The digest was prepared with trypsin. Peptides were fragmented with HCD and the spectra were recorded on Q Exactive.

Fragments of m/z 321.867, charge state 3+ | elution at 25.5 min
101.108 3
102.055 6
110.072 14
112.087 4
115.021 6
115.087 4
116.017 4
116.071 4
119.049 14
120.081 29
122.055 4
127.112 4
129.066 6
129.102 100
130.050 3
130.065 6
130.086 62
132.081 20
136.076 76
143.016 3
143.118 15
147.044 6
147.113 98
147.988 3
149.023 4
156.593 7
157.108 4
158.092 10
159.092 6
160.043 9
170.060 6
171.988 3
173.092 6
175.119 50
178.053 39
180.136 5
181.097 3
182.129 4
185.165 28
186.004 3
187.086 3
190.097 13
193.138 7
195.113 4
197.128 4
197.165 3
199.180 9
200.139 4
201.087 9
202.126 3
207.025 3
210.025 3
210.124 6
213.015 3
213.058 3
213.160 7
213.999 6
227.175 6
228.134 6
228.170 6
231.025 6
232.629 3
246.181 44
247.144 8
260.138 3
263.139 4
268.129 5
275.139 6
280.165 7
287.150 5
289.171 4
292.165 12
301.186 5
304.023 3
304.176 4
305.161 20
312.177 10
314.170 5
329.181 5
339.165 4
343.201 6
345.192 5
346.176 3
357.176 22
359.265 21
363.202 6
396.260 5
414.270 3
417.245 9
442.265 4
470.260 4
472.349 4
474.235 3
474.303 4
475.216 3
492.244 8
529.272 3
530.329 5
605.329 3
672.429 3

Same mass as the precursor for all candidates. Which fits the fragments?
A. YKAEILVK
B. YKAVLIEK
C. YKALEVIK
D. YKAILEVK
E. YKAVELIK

Pick A, YKAEILVK. Matched b and y ion counts: 10 for A, 4 for B, 7 for C, 5 for D and 4 for E.

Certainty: high, 99%
Fragment assignments: {"imm(K)": 101.108, "imm(E)": 102.055, "y_1-H2O": 129.102, "y_1-NH3": 130.086, "imm(Y)": 136.076, "y_1": 147.113, "y_3++": 180.136, "y_2-H2O": 228.170, "y_2": 246.181, "b_2-NH3": 275.139, "b_2": 292.165, "int AEI": 314.170, "int KAE": 329.181, "b_3-H2O": 345.192, "b_3-NH3": 346.176, "y_3": 359.265, "b_3": 363.202, "int KAEI": 442.265, "y_4": 472.349, "b_4-H2O": 474.235, "b_4-NH3": 475.216, "b_4": 492.244, "b_5": 605.329, "y_6": 672.429}